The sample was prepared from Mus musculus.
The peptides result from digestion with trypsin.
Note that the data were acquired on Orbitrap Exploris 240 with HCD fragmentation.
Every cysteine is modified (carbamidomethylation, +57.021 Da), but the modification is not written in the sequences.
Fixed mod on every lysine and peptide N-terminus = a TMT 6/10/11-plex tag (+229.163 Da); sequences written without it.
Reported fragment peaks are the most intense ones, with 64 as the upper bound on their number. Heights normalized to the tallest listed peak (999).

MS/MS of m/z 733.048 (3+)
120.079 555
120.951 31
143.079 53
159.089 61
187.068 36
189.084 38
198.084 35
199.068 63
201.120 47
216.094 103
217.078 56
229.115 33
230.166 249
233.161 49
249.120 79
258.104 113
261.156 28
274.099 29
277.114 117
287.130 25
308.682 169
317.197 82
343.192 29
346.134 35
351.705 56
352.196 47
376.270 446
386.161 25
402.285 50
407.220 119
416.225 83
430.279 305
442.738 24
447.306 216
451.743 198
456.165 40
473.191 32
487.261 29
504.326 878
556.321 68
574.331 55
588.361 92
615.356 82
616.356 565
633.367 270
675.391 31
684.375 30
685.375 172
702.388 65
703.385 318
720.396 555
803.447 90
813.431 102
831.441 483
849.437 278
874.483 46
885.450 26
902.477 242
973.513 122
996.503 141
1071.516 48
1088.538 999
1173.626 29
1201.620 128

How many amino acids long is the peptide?
It has 16 residues.

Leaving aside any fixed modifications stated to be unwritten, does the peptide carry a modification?
None to report.

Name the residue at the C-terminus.
Lysine (K).

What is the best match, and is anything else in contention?
SLWSQAADLFESEGAK (0.99)

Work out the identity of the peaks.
{"1088.54": "b8", "504.33": "y3", "616.36": "b3", "120.08": "Imm-F", "720.40": "y5", "831.44": "b5", "376.27": "y1", "703.39": "b4", "430.28": "b2", "849.44": "y6", "633.37": "y4", "230.17": "tag ion", "902.48": "b6", "447.31": "y2", "685.38": "b4-H2O", "996.50": "y7", "1201.62": "b9", "973.51": "b7", "277.11": "FE internal", "258.10": "AAD internal", "216.09": "SQ internal", "813.43": "b5-H2O", "588.36": "a3", "803.45": "a5", "317.20": "b1", "615.36": "y4-H2O", "249.12": "FE-CO internal", "702.39": "y5-H2O", "199.07": "ES-H2O internal", "159.09": "Imm-W", "217.08": "ES internal", "143.08": "AA internal", "402.29": "a2", "233.16": "LF-CO internal", "1071.52": "b8-NH3", "201.12": "DL-CO internal", "874.48": "a6", "189.08": "ES-CO internal", "187.07": "AD internal", "198.08": "SQ-H2O internal", "229.12": "DL internal", "675.39": "a4", "1173.63": "a9", "274.10": "SEG internal", "261.16": "LF internal", "885.45": "b6-NH3", "386.16": "QAAD internal", "287.13": "SQA internal"}

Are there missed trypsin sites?
No missed sites.

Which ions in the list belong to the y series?
y1, y2, y3, y4, y5, y6 and y7.

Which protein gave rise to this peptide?
Glutamyl-tRNA(Gln) amidotransferase subunit A, mitochondrial (Qrsl1, Q9CZN8), residues 292 to 307.